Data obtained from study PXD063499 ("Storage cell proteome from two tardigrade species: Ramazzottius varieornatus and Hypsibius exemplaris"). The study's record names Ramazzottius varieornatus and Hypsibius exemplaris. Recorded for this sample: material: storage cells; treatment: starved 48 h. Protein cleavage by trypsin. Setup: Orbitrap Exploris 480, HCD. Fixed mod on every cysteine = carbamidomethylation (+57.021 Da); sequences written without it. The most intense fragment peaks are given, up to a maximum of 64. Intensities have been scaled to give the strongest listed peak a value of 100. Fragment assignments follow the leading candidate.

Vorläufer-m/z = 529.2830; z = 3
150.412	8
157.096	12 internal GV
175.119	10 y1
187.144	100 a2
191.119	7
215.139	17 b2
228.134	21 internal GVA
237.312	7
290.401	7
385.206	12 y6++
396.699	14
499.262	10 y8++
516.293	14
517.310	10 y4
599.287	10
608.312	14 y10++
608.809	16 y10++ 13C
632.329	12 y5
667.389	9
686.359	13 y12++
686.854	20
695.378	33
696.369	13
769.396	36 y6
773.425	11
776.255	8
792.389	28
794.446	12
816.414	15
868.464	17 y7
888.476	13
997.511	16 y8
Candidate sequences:
#1 TIGVAFEVHDTQLR 0.99
Mods: none
Formula: C70H112N20O22
Monoisotopic mass: 1584.8260 Da
Precursor mass error: +0.7 ppm
Observed mass: 1584.827 Da
Order not fixed by the main ion series: T1-I2, G3-V4, A5-F6, T11-L13